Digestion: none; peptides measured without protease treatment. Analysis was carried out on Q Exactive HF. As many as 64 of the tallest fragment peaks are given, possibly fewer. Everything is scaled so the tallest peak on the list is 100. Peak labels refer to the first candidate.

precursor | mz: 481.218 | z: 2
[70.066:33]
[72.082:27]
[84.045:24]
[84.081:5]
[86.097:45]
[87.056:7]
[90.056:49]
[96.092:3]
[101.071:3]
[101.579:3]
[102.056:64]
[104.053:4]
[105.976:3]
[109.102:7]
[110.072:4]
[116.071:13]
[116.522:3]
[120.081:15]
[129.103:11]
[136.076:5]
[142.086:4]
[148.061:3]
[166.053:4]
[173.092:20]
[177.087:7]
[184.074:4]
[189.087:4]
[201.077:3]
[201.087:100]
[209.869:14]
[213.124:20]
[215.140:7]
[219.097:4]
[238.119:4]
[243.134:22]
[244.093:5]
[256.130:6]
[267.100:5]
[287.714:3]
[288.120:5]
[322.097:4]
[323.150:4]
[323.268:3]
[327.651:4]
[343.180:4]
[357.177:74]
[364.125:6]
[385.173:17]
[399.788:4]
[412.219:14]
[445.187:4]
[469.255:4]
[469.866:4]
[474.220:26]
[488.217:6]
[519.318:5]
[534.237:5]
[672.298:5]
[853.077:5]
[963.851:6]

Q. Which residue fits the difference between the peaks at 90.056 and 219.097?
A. A residue mass of 129.043, that of glutamate (E), matches the observed gap of 129.041.

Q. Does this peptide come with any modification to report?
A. No.

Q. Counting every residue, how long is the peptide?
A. 9 residues in total.

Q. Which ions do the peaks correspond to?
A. 90.056 [y1] | 219.097 [y2] | 474.220 [y5] | 243.134 [b2] | 357.177 [b3] | 488.217 [b4] | 672.298 [b6] | 201.087 [y2-H2O] | 215.140 [a2] | 238.119 [internal PSA-H2O] | 244.093 [internal EN] | 256.130 [internal PSA] | 288.120 [internal SAE] | 385.173 [internal PSAE] | 70.066 [Imm-P] | 84.045 [Imm-E-H2O] | 86.097 [Imm-L/I] | 87.056 [Imm-N] | 102.056 [Imm-E] | 104.053 [Imm-M]

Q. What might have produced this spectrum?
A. LENMPSAEA 0.99

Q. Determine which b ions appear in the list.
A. b2, b3, b4 and b6.

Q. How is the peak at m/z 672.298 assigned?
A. m/z 672.298 is due to b6, that is, the first 6 residues (LENMPS), charge 1+.